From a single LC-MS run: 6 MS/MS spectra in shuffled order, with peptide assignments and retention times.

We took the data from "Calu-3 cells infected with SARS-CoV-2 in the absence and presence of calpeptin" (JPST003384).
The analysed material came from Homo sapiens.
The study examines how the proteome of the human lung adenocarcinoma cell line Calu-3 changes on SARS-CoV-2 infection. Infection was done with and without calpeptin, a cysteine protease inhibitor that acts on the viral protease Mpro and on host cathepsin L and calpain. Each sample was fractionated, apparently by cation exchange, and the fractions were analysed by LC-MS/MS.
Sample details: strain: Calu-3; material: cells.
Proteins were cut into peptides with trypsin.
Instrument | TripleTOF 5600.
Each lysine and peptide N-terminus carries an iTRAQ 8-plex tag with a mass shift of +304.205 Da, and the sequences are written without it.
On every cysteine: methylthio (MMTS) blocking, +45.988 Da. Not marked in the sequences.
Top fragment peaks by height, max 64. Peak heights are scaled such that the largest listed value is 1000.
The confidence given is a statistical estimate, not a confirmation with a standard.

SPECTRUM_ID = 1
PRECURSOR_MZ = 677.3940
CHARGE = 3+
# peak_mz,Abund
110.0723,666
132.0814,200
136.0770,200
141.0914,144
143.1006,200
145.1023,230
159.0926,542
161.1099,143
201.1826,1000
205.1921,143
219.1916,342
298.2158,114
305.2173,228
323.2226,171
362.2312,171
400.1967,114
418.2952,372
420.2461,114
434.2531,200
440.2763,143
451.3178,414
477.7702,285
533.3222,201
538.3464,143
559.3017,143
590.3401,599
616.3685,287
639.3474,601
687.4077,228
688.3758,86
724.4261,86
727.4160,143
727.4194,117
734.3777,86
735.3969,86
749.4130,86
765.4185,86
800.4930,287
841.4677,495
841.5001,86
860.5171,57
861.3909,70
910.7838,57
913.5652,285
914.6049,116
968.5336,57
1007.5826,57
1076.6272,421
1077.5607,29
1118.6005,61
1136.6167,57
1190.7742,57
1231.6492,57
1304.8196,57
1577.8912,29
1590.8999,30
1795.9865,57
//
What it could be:
* EVGHNIYILALQLSR 0.99
Peak identities:
- 110.0723: Imm-H
- 590.3401: b3
- 1076.6272: y9
- 616.3685: y5
- 800.4930: y7
- 913.5652: y8
- 477.7702: b6^2
- 687.4077: y6
- 533.3222: b2
- 434.2531: b1
- 136.0770: Imm-Y
- 559.3017: b7^2
- 727.4160: b4
- 749.4130: y13^2
tR = 57.3 min

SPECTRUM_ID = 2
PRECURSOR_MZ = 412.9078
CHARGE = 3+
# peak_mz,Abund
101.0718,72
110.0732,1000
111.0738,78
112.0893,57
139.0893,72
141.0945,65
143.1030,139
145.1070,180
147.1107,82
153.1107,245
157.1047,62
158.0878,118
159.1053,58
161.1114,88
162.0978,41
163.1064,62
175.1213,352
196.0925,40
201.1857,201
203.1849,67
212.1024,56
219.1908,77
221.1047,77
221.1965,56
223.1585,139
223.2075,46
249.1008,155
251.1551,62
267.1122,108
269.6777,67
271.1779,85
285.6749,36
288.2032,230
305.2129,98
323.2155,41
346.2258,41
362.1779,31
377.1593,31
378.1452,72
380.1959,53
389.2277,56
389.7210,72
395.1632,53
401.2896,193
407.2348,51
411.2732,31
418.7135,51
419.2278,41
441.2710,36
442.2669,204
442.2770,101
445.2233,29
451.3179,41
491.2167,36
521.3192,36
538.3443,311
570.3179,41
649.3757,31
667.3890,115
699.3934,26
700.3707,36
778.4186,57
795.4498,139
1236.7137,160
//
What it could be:
* HQEHILR 0.99
Peak identities:
- 110.0732: Imm-H
- 175.1213: y1
- 538.3443: y4
- 288.2032: y2
- 442.2669: b1
- 401.2896: y3
- 1236.7137: precursor
- 795.4498: y6
- 667.3890: y5
- 305.2129: intact tag
- 271.1779: y2-17
- 101.0718: Imm-Q
- 389.7210: y6-17^2
- 269.6777: y4^2
- 778.4186: y6-17
- 389.2277: y6-18^2
- 380.1959: int. EHI
- 407.2348: precursor-17^3
- 418.7135: b4^2
- 521.3192: y4-17
- 649.3757: y5-18
tR = 19.9 min

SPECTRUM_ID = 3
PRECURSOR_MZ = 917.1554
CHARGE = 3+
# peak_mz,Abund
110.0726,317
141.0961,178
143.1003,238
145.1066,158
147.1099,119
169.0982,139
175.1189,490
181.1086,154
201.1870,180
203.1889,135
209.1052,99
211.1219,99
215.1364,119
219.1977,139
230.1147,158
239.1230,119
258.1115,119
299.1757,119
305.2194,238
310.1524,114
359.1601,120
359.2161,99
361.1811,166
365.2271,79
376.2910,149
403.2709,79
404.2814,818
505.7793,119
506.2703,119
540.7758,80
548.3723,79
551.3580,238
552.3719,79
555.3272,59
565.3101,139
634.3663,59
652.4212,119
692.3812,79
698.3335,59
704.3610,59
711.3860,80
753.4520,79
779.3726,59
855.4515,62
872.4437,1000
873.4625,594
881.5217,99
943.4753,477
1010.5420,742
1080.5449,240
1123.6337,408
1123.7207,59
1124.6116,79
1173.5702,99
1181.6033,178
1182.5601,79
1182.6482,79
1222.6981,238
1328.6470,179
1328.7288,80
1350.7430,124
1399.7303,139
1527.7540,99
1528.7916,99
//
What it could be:
* VFTTQELVQAFTHAPATLEADR 0.99
Peak identities:
- 872.4437: y8
- 404.2814: b1
- 1010.5420: b6
- 175.1189: y1
- 943.4753: y9
- 1123.6337: b7
- 110.0726: Imm-H
- 1080.5449: y10
- 1222.6981: b8
- 551.3580: b2
- 1328.6470: y12
- 1181.6033: y11
- 361.1811: y3
- 230.1147: int. TQ
- 181.1086: int. HA-28
- 376.2910: a1
- 169.0982: int. AP
- 1350.7430: b9
- 310.1524: int. THA
- 209.1052: int. HA
- 1173.5702: y21^2
- 1527.7540: y14
- 540.7758: y10^2
- 753.4520: b4
- 704.3610: y6
tR = 63.0 min

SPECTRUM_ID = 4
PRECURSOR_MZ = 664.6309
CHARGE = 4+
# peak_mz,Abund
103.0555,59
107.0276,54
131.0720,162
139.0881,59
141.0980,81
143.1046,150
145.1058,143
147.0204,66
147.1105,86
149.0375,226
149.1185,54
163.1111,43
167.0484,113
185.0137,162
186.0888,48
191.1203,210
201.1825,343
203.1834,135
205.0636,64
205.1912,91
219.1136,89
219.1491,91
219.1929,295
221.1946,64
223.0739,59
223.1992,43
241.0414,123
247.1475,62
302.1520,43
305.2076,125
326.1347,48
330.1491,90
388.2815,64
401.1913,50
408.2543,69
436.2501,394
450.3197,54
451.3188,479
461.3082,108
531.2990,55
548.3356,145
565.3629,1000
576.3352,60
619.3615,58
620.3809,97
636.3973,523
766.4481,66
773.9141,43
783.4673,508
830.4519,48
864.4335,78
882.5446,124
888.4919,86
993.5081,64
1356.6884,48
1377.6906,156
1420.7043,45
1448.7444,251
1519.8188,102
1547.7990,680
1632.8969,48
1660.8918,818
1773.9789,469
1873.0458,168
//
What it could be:
* MLAEDELRDAVLLVFANK 0.99
Peak identities:
- 565.3629: y2
- 1660.8918: b12
- 1547.7990: b11
- 636.3973: y3
- 783.4673: y4
- 451.3188: y1
- 1773.9789: b13
- 436.2501: b1
- 1448.7444: b10
- 191.1203: int. FA-28
- 1873.0458: b14
- 1377.6906: b9
- 548.3356: y2-17
- 882.5446: y5
- 1519.8188: a11
- 620.3809: b3
- 219.1136: int. FA
- 864.4335: b5
- 408.2543: a1
- 766.4481: y4-17
- 619.3615: y3-17
- 186.0888: int. AN
- 1632.8969: a12
tR = 68.5 min

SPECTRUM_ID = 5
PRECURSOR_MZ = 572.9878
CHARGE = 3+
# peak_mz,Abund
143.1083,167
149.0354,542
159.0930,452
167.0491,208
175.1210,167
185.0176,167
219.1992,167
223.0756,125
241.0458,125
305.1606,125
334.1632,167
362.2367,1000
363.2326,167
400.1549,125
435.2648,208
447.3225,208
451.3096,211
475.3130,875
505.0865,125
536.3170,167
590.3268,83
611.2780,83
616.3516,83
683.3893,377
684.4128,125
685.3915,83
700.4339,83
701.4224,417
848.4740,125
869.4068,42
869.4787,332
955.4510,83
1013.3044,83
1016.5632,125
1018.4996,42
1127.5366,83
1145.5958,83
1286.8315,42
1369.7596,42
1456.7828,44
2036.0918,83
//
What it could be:
* GIPEFWFTIFR 0.99
Peak identities:
- 362.2367: b1
- 475.3130: b2
- 159.0930: Imm-W
- 701.4224: b4
- 683.3893: y5
- 869.4787: y6
- 435.2648: y3
- 447.3225: a2
- 175.1210: y1
- 536.3170: y4
- 848.4740: b5
- 305.1606: y2-17
- 1016.5632: b6-18
- 1145.5958: y8
tR = 69.2 min

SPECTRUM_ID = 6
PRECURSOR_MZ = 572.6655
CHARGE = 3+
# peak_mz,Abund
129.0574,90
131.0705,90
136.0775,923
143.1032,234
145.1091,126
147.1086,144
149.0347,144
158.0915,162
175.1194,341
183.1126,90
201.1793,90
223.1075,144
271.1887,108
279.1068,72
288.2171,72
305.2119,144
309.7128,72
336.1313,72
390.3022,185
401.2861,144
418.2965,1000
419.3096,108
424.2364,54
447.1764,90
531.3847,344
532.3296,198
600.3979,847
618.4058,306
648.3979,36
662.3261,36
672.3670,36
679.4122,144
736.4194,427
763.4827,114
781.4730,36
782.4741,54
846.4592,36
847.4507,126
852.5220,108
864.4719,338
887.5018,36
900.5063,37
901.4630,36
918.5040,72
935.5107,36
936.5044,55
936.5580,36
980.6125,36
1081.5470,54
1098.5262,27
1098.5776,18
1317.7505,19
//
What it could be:
* IISYAQGFMLLR 0.99
Peak identities:
- 418.2965: b1
- 136.0775: Imm-Y
- 600.3979: b3-18
- 736.4194: y6
- 531.3847: b2
- 175.1194: y1
- 864.4719: y7
- 618.4058: b3
- 532.3296: y4
- 390.3022: a1
- 158.0915: y1-17
- 305.2119: intact tag
- 401.2861: y3
- 847.4507: y7-17
- 852.5220: b5
- 918.5040: y8-17
- 424.2364: y7-17^2
- 1081.5470: y9-17
- 781.4730: b4
- 935.5107: y8
- 1098.5776: y9
tR = 65.1 min